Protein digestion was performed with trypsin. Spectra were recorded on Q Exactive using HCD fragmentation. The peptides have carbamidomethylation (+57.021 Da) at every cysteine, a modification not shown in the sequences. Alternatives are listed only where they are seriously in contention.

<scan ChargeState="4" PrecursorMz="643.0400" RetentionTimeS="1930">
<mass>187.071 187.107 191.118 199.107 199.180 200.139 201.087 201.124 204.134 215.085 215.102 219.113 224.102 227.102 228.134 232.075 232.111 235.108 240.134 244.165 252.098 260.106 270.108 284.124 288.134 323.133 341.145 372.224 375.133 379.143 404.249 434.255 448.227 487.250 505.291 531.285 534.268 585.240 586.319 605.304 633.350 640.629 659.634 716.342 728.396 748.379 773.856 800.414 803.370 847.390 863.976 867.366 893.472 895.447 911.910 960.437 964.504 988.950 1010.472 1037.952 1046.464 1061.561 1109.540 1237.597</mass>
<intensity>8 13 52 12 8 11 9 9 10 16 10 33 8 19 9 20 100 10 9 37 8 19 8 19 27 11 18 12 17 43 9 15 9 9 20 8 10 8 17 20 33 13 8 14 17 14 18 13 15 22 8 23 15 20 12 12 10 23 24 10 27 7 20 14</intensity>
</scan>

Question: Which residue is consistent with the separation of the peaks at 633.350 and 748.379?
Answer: It works out to 115.029, which fits aspartate (D) (residue mass 115.027).

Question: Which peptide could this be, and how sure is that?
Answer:
1. FACVDGPEFDGHQVDFDQAMKR [0.99]

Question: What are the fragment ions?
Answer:
* 187.107 = int(VD-CO)
* 191.118 = a2
* 199.107 = int(PE-CO)
* 200.139 = int(QV-CO)
* 215.102 = int(VD)
* 219.113 = b2
* 227.102 = int(PE)
* 228.134 = int(QV)
* 232.075 = int(AC)
* 232.111 = int(CV-CO)
* 260.106 = int(CV)
* 270.108 = int(DGP)
* 284.124 = int(GPE)
* 375.133 = int(CVD)
* 379.143 = b3
* 434.255 = y3
* 448.227 = y7 2+
* 505.291 = y4
* 633.350 = y5
* 640.629 = y16 3+
* 659.634 = y17 3+
* 716.342 = y12 2+
* 748.379 = y6
* 773.856 = y13 2+
* 847.390 = y14 2+
* 895.447 = y7
* 911.910 = y15 2+
* 960.437 = y16 2+
* 988.950 = y17 2+
* 1010.472 = y8
* 1037.952 = y18-NH3 2+
* 1046.464 = y18 2+
* 1109.540 = y9
* 1237.597 = y10

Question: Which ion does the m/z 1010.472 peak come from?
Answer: Identity of m/z 1010.472: y8 - the last 8 residues (DFDQAMKR), charge 1+.

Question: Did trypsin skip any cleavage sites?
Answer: 1, C-terminal to K21.

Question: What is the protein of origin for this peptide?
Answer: Dihydroorotate dehydrogenase B (NAD(+)), electron transfer subunit (RIL182_01612, C7G818), residues 242 to 263.

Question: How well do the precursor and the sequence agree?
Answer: Theoretical m/z = 643.0363, thus error = +5.7 ppm.